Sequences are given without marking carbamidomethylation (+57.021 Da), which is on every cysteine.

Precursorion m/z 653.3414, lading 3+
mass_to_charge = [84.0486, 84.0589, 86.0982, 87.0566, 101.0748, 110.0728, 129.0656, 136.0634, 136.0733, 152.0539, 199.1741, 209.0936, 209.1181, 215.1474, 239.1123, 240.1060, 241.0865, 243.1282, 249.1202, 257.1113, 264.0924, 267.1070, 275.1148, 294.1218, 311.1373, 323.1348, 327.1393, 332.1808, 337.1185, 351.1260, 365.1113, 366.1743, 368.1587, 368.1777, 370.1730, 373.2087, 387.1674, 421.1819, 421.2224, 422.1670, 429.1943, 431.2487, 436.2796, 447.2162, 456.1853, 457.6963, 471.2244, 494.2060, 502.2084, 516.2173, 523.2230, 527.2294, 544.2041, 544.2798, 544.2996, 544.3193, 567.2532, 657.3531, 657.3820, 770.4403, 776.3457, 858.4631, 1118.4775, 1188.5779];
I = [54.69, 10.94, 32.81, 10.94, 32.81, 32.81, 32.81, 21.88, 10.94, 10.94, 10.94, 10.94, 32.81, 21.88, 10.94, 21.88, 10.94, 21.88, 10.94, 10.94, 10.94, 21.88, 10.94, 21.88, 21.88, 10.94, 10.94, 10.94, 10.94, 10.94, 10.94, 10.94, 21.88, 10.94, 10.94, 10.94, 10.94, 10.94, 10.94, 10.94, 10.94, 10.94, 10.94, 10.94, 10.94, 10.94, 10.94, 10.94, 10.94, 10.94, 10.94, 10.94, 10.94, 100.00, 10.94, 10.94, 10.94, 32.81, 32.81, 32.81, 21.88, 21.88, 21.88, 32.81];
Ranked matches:
1. LEEENKTSSGIIIPDNAK, 60%
2. anything else, 40%
Ion assignments:
  544.2798 y(5)
  86.0982 L/I immonium
  657.3531 y(6)
  770.4403 y(7)
  1188.5779 b(11)
  87.0566 N immonium
  447.2162 y(4)

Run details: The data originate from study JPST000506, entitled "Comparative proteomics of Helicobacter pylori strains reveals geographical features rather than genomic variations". Sample details: organism: Helicobacter pylori. Digested with trypsin.